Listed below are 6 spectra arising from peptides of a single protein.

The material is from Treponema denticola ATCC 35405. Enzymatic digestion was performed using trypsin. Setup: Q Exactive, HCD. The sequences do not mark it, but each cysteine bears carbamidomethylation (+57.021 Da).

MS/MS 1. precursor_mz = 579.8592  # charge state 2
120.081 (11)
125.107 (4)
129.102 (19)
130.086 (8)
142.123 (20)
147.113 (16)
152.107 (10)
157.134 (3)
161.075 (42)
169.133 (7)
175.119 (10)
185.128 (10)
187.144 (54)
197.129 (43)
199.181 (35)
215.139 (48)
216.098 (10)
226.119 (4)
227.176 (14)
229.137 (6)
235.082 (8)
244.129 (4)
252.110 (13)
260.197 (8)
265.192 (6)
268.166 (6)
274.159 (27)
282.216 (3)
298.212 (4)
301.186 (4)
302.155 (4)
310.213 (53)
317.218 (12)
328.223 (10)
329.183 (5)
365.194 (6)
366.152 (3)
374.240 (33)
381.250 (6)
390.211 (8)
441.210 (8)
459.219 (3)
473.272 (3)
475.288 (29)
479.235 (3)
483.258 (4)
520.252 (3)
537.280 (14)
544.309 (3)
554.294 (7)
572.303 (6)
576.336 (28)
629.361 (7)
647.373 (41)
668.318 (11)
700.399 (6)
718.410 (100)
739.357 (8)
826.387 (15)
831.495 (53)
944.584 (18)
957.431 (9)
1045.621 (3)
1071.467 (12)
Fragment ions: y1-H2O at 129.10 | y1-NH3 at 130.09 | y1 at 147.11 | internal IA-CO at 157.13 | internal IA at 185.13 | a2 at 187.14 | b2-H2O at 197.13 | internal II-CO at 199.18 | b2 at 215.14 | internal TGG at 216.10 | internal AAT-H2O at 226.12 | internal II at 227.18 | internal AAT at 244.13 | y2 at 260.20 | internal IIA at 298.21 | b3-H2O at 310.21 | y3 at 317.22 | b3 at 328.22 | internal TGGL at 329.18 | y4 at 374.24 | y5 at 475.29 | y6 at 576.34 | y7-H2O at 629.36 | y7 at 647.37 | y8-H2O at 700.40 | y8 at 718.41 | y9 at 831.50 | y10 at 944.58 | y11 at 1045.62
Peptide call: LTIIAATTGGLK (99%)

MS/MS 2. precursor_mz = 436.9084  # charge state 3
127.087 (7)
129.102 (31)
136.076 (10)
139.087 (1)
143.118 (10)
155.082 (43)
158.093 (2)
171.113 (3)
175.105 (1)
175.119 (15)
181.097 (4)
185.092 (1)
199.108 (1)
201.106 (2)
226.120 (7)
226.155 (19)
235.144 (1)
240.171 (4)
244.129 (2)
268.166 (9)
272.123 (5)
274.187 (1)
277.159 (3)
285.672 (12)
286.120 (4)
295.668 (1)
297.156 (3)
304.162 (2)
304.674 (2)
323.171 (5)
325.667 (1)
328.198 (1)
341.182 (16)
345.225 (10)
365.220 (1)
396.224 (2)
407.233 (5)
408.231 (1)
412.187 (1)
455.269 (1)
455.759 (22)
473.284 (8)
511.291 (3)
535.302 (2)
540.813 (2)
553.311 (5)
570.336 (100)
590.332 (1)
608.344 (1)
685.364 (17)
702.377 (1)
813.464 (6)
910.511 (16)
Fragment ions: internal PG-CO at 127.09 | internal GL-CO at 143.12 | internal PG at 155.08 | y1-NH3 at 158.09 | internal GL at 171.11 | y1 at 175.12 | a2 at 201.11 | internal PQ at 226.12 | internal PK at 226.16 | internal KD at 244.13 | internal PGL at 268.17 | y2 at 274.19 | y5-NH3++ at 277.16 | y5++ at 285.67 | b3 at 286.12 | internal PQA at 297.16 | y3-NH3 at 328.20 | internal PKD at 341.18 | y3 at 345.23 | internal PGLP at 365.22 | internal PQAV at 396.22 | y7++ at 407.23 | y8++ at 455.76 | y4 at 473.28 | y10++ at 540.81 | y5-NH3 at 553.31 | y5 at 570.34 | internal PGLPKD at 608.34 | y6 at 685.36 | y7 at 813.46 | y8 at 910.51
Peptide call: MPGLPKDPQAVR (99%)

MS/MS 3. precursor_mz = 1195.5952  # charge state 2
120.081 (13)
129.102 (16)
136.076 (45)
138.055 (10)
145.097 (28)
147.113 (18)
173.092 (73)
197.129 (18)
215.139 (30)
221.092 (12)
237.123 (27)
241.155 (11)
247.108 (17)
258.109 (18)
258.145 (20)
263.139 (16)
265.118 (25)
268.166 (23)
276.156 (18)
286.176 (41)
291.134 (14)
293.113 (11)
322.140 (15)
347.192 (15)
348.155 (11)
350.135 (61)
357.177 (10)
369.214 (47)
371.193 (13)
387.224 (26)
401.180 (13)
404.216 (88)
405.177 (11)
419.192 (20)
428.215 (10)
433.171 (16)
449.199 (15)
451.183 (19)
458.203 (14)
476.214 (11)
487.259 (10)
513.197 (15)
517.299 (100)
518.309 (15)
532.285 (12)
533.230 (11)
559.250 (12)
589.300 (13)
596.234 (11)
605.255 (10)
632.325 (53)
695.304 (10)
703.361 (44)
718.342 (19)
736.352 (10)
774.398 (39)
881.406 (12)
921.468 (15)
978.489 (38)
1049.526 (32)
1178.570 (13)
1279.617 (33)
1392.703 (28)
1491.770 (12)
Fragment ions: F immonium at 120.08 | y1-H2O at 129.10 | Y immonium at 136.08 | a2 at 145.10 | y1 at 147.11 | b2 at 173.09 | internal LT-H2O at 197.13 | internal LT at 215.14 | internal YG at 221.09 | internal TY-CO at 237.12 | internal TY-H2O at 247.11 | internal EAG at 258.11 | y2-H2O at 258.15 | internal YV at 263.14 | internal TY at 265.12 | b3-H2O at 268.17 | y2 at 276.16 | b3 at 286.18 | internal EY at 293.11 | internal TYG at 322.14 | y3 at 347.19 | internal YGE at 350.14 | internal ADLG at 357.18 | b4-H2O at 369.21 | internal AADL at 371.19 | b4 at 387.22 | y4 at 404.22 | internal EAGF at 405.18 | internal TYGE at 451.18 | internal YGEY at 513.20 | y5 at 517.30 | b6-H2O at 589.30 | y6 at 632.33 | y7 at 703.36 | b7-H2O at 718.34 | b7 at 736.35 | y8 at 774.40 | b8-H2O at 881.41 | y9 at 921.47 | y10 at 978.49 | y11 at 1049.53 | y12 at 1178.57 | y13 at 1279.62 | y14 at 1392.70 | y15 at 1491.77
Peptide call: TALTYGEYVITEAGFAADLGAEK (99%)

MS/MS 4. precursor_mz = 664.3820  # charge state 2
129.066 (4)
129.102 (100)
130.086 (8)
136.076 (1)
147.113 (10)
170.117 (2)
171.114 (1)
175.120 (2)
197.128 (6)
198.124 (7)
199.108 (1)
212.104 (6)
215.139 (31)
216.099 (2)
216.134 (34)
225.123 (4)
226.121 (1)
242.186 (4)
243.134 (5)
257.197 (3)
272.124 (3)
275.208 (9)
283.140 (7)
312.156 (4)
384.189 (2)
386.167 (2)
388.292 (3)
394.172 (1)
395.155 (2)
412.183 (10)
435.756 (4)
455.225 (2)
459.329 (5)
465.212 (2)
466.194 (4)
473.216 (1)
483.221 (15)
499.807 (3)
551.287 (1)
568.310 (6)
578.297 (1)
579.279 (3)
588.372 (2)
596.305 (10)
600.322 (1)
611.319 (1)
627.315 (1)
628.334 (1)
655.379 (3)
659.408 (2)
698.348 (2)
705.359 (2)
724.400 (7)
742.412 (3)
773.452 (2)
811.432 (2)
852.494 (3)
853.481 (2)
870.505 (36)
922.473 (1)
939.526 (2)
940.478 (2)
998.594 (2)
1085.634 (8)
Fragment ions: y1-H2O at 129.10 | y1-NH3 at 130.09 | y1 at 147.11 | a2 at 215.14 | b2-H2O at 225.12 | b2 at 243.13 | y2-H2O at 257.20 | internal AEA at 272.12 | y2 at 275.21 | internal PNA at 283.14 | b3-H2O at 312.16 | internal NAEA at 386.17 | y3 at 388.29 | internal PNAE at 412.18 | y8++ at 435.76 | y4 at 459.33 | internal PNAEA at 483.22 | y9++ at 499.81 | y5 at 588.37 | internal PNAEAL at 596.31 | p-H2O++ at 655.38 | y6 at 659.41 | y7 at 773.45 | y8-H2O at 852.49 | y8-NH3 at 853.48 | y8 at 870.51 | b9 at 940.48 | y9 at 998.59 | y10 at 1085.63
Peptide call: EISKPNAEALKK (99%)

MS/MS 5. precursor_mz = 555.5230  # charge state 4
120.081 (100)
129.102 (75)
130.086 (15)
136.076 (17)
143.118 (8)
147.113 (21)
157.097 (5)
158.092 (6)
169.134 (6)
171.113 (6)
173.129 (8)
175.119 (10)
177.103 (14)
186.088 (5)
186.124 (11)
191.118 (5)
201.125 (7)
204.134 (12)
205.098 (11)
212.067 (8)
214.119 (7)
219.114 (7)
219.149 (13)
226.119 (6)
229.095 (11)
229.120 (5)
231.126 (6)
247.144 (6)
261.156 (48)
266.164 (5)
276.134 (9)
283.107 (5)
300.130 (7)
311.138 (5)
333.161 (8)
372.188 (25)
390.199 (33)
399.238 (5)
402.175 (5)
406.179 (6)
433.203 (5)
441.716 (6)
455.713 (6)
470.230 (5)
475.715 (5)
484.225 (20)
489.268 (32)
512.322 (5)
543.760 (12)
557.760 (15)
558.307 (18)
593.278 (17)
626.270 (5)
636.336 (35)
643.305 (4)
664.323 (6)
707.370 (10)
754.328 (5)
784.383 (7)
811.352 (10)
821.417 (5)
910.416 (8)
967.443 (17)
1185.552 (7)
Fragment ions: F immonium at 120.08 | y1-H2O at 129.10 | y1-NH3 at 130.09 | internal AV-CO at 143.12 | y1 at 147.11 | internal GV at 157.10 | internal QG-CO at 158.09 | internal AV at 171.11 | internal GF-CO at 177.10 | internal QG at 186.09 | y2-H2O at 186.12 | internal FA-CO at 191.12 | internal VE-CO at 201.13 | y2 at 204.13 | internal GF at 205.10 | internal VN at 214.12 | internal FA at 219.11 | internal FV-CO at 219.15 | internal NN at 229.10 | internal VE at 229.12 | internal FV at 247.14 | y3 at 261.16 | b2 at 266.16 | internal GFA at 276.13 | internal NNA at 300.13 | y4-H2O at 372.19 | y4 at 390.20 | b7++ at 406.18 | b8++ at 455.71 | b9-NH3++ at 475.72 | b9++ at 484.23 | y5 at 489.27 | b10++ at 557.76 | b11++ at 593.28 | b5 at 626.27 | y6 at 636.34 | y7 at 707.37 | b6 at 754.33 | b7 at 811.35 | y8 at 821.42 | b8 at 910.42 | b9 at 967.44 | b11 at 1185.55
Peptide call: KHCEAQGVGFAVNNAFVEGGK (99%)

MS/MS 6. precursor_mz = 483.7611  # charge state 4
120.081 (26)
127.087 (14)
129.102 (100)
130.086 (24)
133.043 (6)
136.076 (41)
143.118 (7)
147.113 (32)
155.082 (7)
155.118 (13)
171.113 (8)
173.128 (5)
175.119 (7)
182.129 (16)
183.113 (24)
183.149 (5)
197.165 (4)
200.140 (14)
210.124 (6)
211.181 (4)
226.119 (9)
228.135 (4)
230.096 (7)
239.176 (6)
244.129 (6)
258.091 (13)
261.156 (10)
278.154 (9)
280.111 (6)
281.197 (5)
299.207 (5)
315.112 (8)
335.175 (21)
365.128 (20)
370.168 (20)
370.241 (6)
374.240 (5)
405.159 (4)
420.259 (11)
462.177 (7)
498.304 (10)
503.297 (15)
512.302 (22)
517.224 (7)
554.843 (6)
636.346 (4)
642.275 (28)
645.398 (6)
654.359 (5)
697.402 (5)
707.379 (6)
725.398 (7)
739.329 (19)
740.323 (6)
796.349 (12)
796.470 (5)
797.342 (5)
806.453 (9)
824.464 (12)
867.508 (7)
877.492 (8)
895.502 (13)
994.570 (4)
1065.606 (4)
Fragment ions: F immonium at 120.08 | internal GP-CO at 127.09 | y1-H2O at 129.10 | y1-NH3 at 130.09 | C(cam) immonium at 133.04 | internal AV-CO at 143.12 | y1 at 147.11 | internal GP at 155.08 | internal AV at 171.11 | b2-H2O at 182.13 | b2-NH3 at 183.11 | b2 at 200.14 | internal PC-CO at 230.10 | internal PC at 258.09 | y2 at 278.15 | b3-H2O at 281.20 | b3 at 299.21 | internal GPC at 315.11 | y3 at 335.18 | internal CFG at 365.13 | y6++ at 370.17 | b4 at 370.24 | internal PCF at 405.16 | b8++ at 420.26 | internal GPCF at 462.18 | b10-H2O++ at 503.30 | b10++ at 512.30 | y5 at 642.28 | y6 at 739.33 | y7 at 796.35
Peptide call: KAVAALREPSLGPCFGMK (99%)

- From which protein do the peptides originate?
  Formate--tetrahydrofolate ligase (fhs, Q73RR6).

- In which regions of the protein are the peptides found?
  KAVAALREPSLGPCFGMK (87-104), TALTYGEYVITEAGFAADLGAEK (285-307), LTIIAATTGGLK (322-333), EISKPNAEALKK (342-353), KHCEAQGVGFAVNNAFVEGGK (392-412), MPGLPKDPQAVR (531-542).

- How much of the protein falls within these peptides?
  Coverage: 98 of 554 residues, 18%.